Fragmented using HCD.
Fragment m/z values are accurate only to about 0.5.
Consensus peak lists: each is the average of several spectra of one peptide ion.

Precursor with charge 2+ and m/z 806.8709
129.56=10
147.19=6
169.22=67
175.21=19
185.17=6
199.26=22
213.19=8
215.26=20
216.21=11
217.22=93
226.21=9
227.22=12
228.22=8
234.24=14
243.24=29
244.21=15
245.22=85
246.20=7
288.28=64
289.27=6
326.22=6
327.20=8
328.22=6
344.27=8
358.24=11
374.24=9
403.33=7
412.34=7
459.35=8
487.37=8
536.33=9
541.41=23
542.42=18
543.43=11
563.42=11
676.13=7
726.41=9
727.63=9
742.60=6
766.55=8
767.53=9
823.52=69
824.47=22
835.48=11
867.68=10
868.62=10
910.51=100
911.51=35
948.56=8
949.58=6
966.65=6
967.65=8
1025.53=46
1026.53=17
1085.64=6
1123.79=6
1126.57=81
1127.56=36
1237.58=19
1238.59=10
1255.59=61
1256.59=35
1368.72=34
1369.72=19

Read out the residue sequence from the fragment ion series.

For the precursor at m/z 806.8709 in charge state 2+, the neutral mass is 1611.727 Da.

Reading from the C-terminal end, the y series starts at water plus a proton (19.018):
y1 175.21: +156.19 = R
y2 288.28: +113.07 = L/I
y3 403.33: +115.05 = D
y 563.42: +160.09 = a gap (could be C + G, in either order)
y 726.41: +162.99 = Y
y 823.52: +97.11 = P
y 910.51: +86.99 = S
y 1025.53: +115.02 = D
y 1126.57: +101.04 = T
y 1255.59: +129.02 = E
y 1368.72: +113.13 = L/I
From the last y ion up to MH+: 244.01 = a gap (could be D + E, or F + P, or L/I + M, or M(+15.99) + P, in either order)

b series, read from the N-terminus, beginning at a proton (1.007):
b2 245.22: +244.21 = a gap (could be D + E, or F + P, or L/I + M, or M(+15.99) + P, in either order)
b3 358.24: +113.02 = L/I
b4 487.37: +129.13 = E

That gives <244.21>LETDSPY<160.09>DLR; these steps do not settle the rest. L is written for L/I.

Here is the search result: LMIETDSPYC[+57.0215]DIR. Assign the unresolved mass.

- LM: calculated 244.125, observed 244.21
- C[+57.0215]: calculated 160.031, observed 160.09
Its calculated mass is 1611.727 Da, and the precursor gives 1611.727.

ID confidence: confident
Assigned peaks: 175.21 [y1], 217.22 [a2], 227.22 [b2-H2O], 245.22 [b2], 288.28 [y2], 358.24 [b3], 403.33 [y3], 412.34 [y6^2], 459.35 [a4], 487.37 [b4], 563.42 [y4], 726.41 [y5], 823.52 [y6], 824.47 [y6 M+1], 910.51 [y7], 911.51 [y7 M+1], 1025.53 [y8], 1026.53 [y8 M+1], 1126.57 [y9], 1127.56 [y9 M+1], 1237.58 [y10-H2O], 1255.59 [y10], 1256.59 [y10 M+1], 1368.72 [y11], 1369.72 [y11 M+1]